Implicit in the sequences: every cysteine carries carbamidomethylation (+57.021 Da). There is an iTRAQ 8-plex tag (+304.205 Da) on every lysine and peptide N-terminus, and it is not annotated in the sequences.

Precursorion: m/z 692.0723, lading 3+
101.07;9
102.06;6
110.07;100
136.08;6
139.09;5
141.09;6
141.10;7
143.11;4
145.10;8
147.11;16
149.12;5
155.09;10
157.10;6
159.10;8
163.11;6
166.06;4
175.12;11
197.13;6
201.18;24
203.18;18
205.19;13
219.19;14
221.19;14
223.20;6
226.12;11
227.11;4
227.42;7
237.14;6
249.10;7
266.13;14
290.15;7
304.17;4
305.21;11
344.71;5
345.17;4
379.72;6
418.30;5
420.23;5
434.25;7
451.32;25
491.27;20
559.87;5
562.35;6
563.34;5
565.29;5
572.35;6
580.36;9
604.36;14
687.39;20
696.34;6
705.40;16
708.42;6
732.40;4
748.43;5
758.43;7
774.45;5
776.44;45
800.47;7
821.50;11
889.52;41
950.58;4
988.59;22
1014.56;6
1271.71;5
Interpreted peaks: 451.32 -> y1 +K, 580.36 -> y2 +E, 708.42 -> y3 +Q, 821.50 -> y4 +L, 491.27 -> b2 +GE, 604.36 -> b3 +L, 705.40 -> b4 +T, 776.44 -> b5 +A, 889.52 -> b6 +L, 988.59 -> b7 +V, 562.35 -> y2-H2O, 687.39 -> b4-H2O, 758.43 -> b5-H2O, 101.07 -> imm Q, 102.06 -> imm E, 110.07 -> imm H, 305.21 -> tag ion
Peptide matches:
- GELTALVHQLQEK, 99%
Modifications: only the fixed ones; Calculated monoisotopic mass: 2073.2044 Da; Backbone bonds with an ion: 10 of 12; Residues whose order the peaks leave open: G1-E2, H8-Q9

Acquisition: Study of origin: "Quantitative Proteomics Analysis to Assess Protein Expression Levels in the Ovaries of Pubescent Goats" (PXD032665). Derived from Capra hircus. Experimental condition: strain: Anhui white goat; material: ovary; itraq mix: prepubertal and pubertal ovaries. Proteins were cut into peptides with trypsin. What were the spectra measured on? Q Exactive HF.